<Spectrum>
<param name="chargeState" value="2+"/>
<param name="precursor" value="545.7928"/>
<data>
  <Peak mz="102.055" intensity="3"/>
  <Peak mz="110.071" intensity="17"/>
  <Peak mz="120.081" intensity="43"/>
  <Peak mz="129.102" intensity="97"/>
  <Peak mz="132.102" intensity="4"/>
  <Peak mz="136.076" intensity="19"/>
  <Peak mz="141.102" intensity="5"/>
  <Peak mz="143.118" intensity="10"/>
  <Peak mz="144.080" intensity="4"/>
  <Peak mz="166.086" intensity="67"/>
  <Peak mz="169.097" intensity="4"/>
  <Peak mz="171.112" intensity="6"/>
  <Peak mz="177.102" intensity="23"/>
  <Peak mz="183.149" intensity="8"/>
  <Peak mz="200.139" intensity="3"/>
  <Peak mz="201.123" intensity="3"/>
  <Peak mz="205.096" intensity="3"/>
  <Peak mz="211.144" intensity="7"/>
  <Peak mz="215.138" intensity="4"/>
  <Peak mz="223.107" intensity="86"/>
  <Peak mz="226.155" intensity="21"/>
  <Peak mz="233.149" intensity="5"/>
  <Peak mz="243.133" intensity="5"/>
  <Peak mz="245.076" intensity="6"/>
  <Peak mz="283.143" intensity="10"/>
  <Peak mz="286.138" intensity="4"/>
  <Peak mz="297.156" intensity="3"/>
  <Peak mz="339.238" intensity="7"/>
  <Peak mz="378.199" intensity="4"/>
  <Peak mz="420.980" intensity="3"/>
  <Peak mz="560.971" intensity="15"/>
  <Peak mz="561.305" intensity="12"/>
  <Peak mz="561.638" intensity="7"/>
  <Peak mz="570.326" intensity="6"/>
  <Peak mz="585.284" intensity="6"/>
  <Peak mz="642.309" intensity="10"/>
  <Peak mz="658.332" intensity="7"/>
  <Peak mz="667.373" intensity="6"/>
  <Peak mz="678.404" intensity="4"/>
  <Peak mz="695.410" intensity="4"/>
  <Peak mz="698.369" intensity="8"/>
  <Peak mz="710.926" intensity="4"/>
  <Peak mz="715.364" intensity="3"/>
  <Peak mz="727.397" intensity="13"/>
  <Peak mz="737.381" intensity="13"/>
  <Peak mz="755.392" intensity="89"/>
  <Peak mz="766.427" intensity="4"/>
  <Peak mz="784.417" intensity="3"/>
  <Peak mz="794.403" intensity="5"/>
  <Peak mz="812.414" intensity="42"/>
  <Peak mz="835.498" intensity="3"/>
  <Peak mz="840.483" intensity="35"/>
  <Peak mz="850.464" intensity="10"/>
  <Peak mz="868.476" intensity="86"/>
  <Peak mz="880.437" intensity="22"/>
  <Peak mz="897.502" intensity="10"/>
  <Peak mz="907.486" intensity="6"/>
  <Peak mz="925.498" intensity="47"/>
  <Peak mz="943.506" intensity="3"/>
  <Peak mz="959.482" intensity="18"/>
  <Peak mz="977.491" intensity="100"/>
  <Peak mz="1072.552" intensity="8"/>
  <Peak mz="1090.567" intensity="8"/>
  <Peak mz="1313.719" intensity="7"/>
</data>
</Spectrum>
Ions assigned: 102.055 [Imm-E], 120.081 [Imm-F], 143.118 [int(GL-CO)], 166.086 [y(1)], 171.112 [int(GL)], 183.149 [a(2)], 205.096 [y(2)-H2O], 211.144 [b(2)], 223.107 [y(2)], 226.155 [int(PK)], 339.238 [b(3)], 378.199 [b(7)(2+)], 585.284 [int(PKTEE)], 642.309 [int(PKTEEG)], 698.369 [b(6)], 727.397 [a(7)], 737.381 [b(7)-H2O], 755.392 [b(7)], 840.483 [a(8)], 850.464 [b(8)-H2O], 868.476 [b(8)], 880.437 [y(8)], 897.502 [a(9)], 907.486 [b(9)-H2O], 925.498 [b(9)], 959.482 [y(9)-H2O], 977.491 [y(9)]
Top hit: LPKTEEGLGF
Estimated probability: 0.99
Mass error: +0.4 ppm
Explained intensity: 67%
Backbone bonds with an ion: 7 of 9
Protein: Protein lin-7 homolog C (LIN7C, Q9NUP9)
Order not fixed by the main ion series: T4-E6

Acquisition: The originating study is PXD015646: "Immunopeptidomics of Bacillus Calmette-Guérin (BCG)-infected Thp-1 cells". Conditions of this sample: organism: Homo sapiens infected with Mycobacterium bovis BCG; strain: THP-1; material: macrophage-like cells (PMA-differentiated); treatment: infection with BCG-GFP; extract: HLA class I-bound peptides (W6/32 immunoprecipitation); fraction: pooled even HPLC fractions. These peptides were analyzed without prior protease digestion. The instrument in this experiment was Orbitrap Fusion Lumos.